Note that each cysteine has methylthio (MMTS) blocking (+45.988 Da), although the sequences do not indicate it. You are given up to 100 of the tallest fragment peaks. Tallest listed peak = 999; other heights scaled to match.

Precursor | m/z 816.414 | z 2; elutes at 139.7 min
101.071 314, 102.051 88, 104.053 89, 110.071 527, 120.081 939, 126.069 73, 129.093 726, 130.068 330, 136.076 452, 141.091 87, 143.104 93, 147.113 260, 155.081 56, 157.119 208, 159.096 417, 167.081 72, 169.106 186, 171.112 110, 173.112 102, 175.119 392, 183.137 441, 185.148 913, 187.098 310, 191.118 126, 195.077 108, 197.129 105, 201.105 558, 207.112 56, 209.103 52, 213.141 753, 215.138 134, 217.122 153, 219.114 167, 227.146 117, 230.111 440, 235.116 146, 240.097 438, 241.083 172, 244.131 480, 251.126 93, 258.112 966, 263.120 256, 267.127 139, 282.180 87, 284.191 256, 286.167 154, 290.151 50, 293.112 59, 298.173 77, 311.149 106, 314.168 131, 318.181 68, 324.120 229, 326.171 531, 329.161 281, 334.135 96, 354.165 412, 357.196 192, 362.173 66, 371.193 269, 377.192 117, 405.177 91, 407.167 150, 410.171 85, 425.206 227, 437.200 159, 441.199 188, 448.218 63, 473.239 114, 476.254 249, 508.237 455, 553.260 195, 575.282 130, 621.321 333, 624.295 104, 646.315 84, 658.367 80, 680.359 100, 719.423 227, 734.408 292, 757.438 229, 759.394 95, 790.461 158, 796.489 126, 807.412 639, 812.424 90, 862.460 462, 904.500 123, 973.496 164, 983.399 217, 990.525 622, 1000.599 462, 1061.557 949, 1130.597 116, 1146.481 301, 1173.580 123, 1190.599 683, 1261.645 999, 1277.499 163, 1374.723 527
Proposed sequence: QEIAEAQQLIAICR (99%)
PTMs: only the fixed ones | Chemical formula: C68H118N20O22S2 | Calculated monoisotopic mass: 1630.8171 Da | Matched intensity: 40% | Bonds covered: 12 of 13 | Observed mass: 1630.813 Da
Annotation:
101.071  a1
175.119  y1
230.111  a2
240.097  b2-H2O
241.083  b2-NH3
258.112  b2
324.120  y2
354.165  b3-NH3
371.193  b3
425.206  b4-NH3
437.200  y3
508.237  y4
553.260  b5-H2O
621.321  y5
624.295  b6-H2O
734.408  y6
807.412  parent-H2O^2
862.460  y7
973.496  y8-NH3
990.525  y8
1061.557  y9
1173.580  y10-NH3
1190.599  y10
1261.645  y11
1374.723  y12

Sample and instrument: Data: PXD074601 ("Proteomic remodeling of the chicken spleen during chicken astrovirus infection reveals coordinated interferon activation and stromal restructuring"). The specimen is from Gallus gallus. Sample conditions: strain: specific-pathogen-free White Leghorn; material: spleen; time: 4 days post-infection. Digestion: trypsin. The data come from Q Exactive.